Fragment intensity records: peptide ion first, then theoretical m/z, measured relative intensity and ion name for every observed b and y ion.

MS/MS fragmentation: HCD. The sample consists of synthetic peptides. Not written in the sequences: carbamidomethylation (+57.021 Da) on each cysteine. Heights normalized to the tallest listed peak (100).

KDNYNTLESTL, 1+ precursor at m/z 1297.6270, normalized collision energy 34
233.150	7	y2
244.129	34	b2
320.182	6	y3
358.172	38	b3
449.224	4	y4
521.235	75	b4
635.278	80	b5
736.326	66	b6
777.399	10	y7
849.410	97	b7
978.453	100	b8
1065.485	34	b9
1166.532	22	b10

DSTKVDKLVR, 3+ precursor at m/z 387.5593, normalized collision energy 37
175.119	82	y1
194.139	3	y3++
203.066	9	b2
258.187	5	y4++
274.187	86	y2
315.700	7	y5++
365.235	8	y6++
387.271	100	y3
429.282	19	y7++
432.209	1	b4
444.245	6	b8++
479.806	8	y8++
515.366	62	y4
523.322	4	y9++
531.277	8	b5
630.393	59	y5
646.304	3	b6
729.462	57	y6
857.557	6	y7

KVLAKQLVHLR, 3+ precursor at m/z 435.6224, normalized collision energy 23
175.119	5	y1
213.135	4	y3++
228.171	6	b2
262.669	4	y4++
288.203	5	y2
319.211	3	y5++
334.726	2	b6++
341.255	3	b3
383.240	7	y6++
391.268	6	b7++
412.292	5	b4
425.262	33	y3
440.803	5	b8++
447.288	11	y7++
482.806	22	y8++
509.332	3	b9++
524.330	22	y4
539.348	100	y9++
565.874	2	b10++
588.882	85	y10++
637.414	20	y5
668.445	2	b6
765.473	9	y6
781.529	1	b7
880.598	2	b8
893.568	2	y7
964.605	2	y8

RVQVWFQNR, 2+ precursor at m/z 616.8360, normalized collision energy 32
175.119	78	y1
256.177	8	b2
289.162	12	y2
384.235	16	b3
483.304	45	b4
564.289	22	y4
669.383	63	b5
750.368	53	y5
816.452	65	b6
849.437	25	y6
944.510	45	b7
977.495	54	y7
1058.553	45	b8
1076.564	100	y8

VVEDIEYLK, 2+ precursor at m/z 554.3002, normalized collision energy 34
147.113	33	y1
199.144	42	b2
260.197	26	y2
423.260	32	y3
552.303	19	y4
665.387	27	y5
780.414	34	y6
909.456	100	y7
1008.525	29	y8

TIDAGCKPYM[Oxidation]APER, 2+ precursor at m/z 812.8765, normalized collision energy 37
175.119	31	y1
215.139	38	b2
330.166	56	b3
401.214	36	y3
440.205	13	y7++
458.225	5	b5
472.251	36	y4
504.253	5	y8++
584.268	3	y9++
612.779	5	y10++
619.287	5	y5
648.297	10	y11++
705.811	8	y12++
746.350	3	b7
782.350	8	y6
879.403	100	y7
1007.498	18	y8
1167.529	5	y9
1224.539	10	b11
1295.587	5	y11
1410.614	13	y12

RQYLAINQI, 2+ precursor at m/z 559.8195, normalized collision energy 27
132.102	4	y1
260.160	12	y2
281.161	2	b4++
285.167	3	b2
316.679	7	b5++
373.221	5	b6++
374.203	11	y3
430.243	8	b7++
448.230	7	b3
487.287	2	y4
494.272	18	b8++
558.325	1	y5
561.314	27	b4
632.352	100	b5
745.436	99	b6
859.478	53	b7
987.537	17	b8

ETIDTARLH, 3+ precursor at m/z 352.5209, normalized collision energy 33
156.077	72	y1
248.653	10	y4++
269.161	16	y2
299.177	38	y5++
356.690	49	y6++
413.233	5	y7++
425.262	18	y3
496.299	76	y4
597.347	59	y5
712.374	100	y6

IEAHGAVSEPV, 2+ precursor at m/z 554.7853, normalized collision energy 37
118.086	2	y1
215.139	100	y2
243.134	2	b2
451.230	7	b4
508.251	7	b5
579.289	17	b6
678.357	10	b7
765.389	4	b8
866.437	2	y9
894.432	5	b9

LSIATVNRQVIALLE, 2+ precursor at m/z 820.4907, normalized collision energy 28
148.060	5	y1
201.123	3	b2
261.145	39	y2
314.207	2	b3
374.229	9	y3
385.245	4	b4
445.266	9	y4
492.285	12	b9++
528.314	4	y9++
541.819	46	b10++
558.350	4	y5
577.848	12	y10++
585.361	1	b6
598.362	44	b11++
633.880	100	b12++
690.422	16	b13++
746.964	2	b14++
855.505	2	b8
983.563	4	b9
1055.621	4	y9
1082.632	17	b10
1154.689	3	y10
1195.716	19	b11
1255.737	3	y11
1266.753	26	b12
1326.774	2	y12
1379.837	19	b13

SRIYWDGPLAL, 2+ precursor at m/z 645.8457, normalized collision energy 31
132.102	19	y1
203.139	28	y2
244.140	6	b2
357.224	4	b3
413.276	4	y4
439.711	14	b7++
470.297	2	y5
488.238	23	b8++
520.288	17	b4
544.780	5	b9++
580.298	3	b10++
706.367	11	b5
821.394	33	b6
878.416	100	b7
1088.552	46	b9
1159.589	13	b10

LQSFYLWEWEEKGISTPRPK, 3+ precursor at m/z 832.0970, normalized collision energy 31
147.113	12	y1
242.150	70	b2
329.182	16	b3
497.319	15	y4
598.367	14	y5
685.399	39	y6
714.386	17	y12++
778.907	22	y13++
798.483	10	y7
855.505	45	y8
871.947	39	y14++
928.489	43	y15++
983.600	22	y9
1010.020	40	y16++
1083.555	34	y17++
1112.642	19	y10
1127.071	100	y18++
1241.685	15	y11
1427.764	26	y12
1556.807	9	y13

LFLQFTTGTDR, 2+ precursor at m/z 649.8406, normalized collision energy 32
175.119	22	y1
261.160	96	b2
290.146	3	y2
374.244	13	b3
391.194	4	y3
448.215	18	y4
463.222	4	y8++
502.302	5	b4
549.263	27	y5
650.310	65	y6
797.379	100	y7
925.437	58	y8
1038.521	53	y9
1185.590	8	y10